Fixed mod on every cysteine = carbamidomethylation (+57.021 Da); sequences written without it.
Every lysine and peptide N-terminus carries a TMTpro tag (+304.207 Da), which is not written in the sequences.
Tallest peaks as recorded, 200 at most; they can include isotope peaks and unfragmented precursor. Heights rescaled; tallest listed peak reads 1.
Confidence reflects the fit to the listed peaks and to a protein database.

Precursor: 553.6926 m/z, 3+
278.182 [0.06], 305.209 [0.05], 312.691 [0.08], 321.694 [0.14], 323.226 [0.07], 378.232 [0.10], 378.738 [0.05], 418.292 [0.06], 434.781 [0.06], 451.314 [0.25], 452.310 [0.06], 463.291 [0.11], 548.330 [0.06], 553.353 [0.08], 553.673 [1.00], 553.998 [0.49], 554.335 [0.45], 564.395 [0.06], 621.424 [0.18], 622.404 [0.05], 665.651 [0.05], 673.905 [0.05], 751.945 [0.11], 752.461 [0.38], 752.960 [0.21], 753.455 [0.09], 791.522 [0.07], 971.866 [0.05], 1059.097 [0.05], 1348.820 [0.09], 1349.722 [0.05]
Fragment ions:
  451.314 y1+
  621.424 y3+
  321.694 b3++
  463.291 b6++
  378.232 b4++
  312.691 b3-H2O++
  791.522 y5+
  418.292 b1+
  434.781 b5++
  548.330 b8++
  278.182 b2++
  564.395 y2+
  305.209 intact tag
Top candidate: LHSLIGLGIK - 99%
Mods: only the fixed ones; Molecular formula: C65[13C]14H137N15[15N]4O18; Error: -10.9 ppm; Matched intensity: 27%; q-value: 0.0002; Protein: Nucleolar protein 8 (NOL8, Q76FK4); Location: 348-357; Organism: Homo sapiens; Residues the ladder does not order: none

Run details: Species listed for the study: Homo sapiens and Bos taurus. Recorded for this sample: strain: Expi293; material: cell line tryptic peptides; treatment: Tris quench. Cleaved with trypsin. MS instrument: Orbitrap Ascend | fragmentation: HCD.